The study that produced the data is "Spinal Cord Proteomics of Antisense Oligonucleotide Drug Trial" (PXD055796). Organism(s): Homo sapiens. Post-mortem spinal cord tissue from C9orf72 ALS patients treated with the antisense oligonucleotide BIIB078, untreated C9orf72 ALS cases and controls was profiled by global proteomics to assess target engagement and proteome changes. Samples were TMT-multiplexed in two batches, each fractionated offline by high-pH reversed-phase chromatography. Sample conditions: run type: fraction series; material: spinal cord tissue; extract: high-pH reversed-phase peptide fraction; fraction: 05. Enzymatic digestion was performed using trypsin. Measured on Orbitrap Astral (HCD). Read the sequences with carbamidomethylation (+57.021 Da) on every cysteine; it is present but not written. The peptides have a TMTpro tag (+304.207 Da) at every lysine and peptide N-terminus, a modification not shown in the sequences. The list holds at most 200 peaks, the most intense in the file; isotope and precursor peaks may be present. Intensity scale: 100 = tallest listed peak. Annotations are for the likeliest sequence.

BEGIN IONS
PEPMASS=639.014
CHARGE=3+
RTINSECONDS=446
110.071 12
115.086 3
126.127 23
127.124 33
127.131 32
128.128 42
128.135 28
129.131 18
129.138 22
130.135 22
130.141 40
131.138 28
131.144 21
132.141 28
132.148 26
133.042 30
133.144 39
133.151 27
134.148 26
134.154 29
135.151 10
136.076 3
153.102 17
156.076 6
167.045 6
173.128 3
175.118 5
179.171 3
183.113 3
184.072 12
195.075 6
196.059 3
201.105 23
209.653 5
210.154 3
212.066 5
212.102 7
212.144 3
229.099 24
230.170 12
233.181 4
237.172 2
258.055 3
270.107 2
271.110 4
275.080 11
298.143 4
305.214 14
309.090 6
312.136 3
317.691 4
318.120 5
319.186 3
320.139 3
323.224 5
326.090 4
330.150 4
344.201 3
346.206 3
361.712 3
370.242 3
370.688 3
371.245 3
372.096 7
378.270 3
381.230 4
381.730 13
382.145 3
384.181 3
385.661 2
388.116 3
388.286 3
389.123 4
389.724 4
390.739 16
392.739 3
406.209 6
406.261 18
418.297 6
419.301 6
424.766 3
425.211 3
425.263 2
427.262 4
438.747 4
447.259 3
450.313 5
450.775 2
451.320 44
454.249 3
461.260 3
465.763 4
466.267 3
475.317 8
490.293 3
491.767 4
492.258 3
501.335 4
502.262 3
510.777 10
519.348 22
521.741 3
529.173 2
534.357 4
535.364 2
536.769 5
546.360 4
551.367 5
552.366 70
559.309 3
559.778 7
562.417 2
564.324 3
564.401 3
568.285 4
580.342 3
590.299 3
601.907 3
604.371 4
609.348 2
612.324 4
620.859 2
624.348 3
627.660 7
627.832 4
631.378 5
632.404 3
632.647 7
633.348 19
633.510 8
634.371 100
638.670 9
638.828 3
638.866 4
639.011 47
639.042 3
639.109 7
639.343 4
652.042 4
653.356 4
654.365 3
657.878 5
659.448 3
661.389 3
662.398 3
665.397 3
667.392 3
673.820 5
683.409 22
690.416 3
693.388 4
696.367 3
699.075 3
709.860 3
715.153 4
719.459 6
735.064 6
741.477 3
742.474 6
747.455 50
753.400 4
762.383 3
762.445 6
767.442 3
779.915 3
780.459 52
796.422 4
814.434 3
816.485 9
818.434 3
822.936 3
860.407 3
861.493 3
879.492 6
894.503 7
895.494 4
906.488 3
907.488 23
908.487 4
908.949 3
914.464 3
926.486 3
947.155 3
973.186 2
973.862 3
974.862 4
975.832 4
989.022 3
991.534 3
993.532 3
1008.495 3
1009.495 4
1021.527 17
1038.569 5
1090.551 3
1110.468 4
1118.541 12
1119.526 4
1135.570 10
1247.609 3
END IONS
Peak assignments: 451.320 y1 +K | 552.366 y2 +T | 683.409 y3 +M | 780.459 y4 +P | 894.503 y5 +N | 406.261 b1 +T | 519.348 b2 +I | 634.371 b3 +D | 747.455 b4 +L | 907.488 b5 +C | 1021.527 b6 +N | 1135.570 b7 +N | 534.357 y2-H2O | 665.397 y3-H2O | 762.445 y4-H2O | 381.730 y4-H2O 2+ | 438.747 y5-H2O 2+ | 501.335 b2-H2O | 1118.541 b7-NH3 | 378.270 a1 | 719.459 a4 | 879.492 a5 | 993.532 a6 | 639.011 precursor 3+ | 201.105 internal-PM-CO | 212.102 internal-NP | 229.099 internal-PM | 275.080 internal-CN | 312.136 internal-PMT-H2O | 330.150 internal-PMT | 389.123 internal-CNN | 133.042 imm C(cam) | 305.214 whole tag | 126.127 reporter ion | 127.124 reporter ion | 127.131 reporter ion | 128.128 reporter ion | 128.135 reporter ion | 129.131 reporter ion | 129.138 reporter ion | 130.135 reporter ion | 130.141 reporter ion | 131.138 reporter ion | 131.144 reporter ion | 132.141 reporter ion | 132.148 reporter ion | 133.144 reporter ion | 133.151 reporter ion | 134.148 reporter ion | 134.154 reporter ion | 135.151 reporter ion | 535.364 y2-H2O M+1 | 639.343 precursor 3+ M+1 | 908.487 b5 M+1
Shortlist:
- TIDLCNNPMTK: 99%
Theoretical neutral mass: 1914.0200 Da; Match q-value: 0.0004; Protein: UDP-glucose:glycoprotein glucosyltransferase 1 (UGGT1, Q9NYU2); Protein positions: 1489-1499; Precursor neutral mass: 1914.020 Da; Stretches of unproven order: none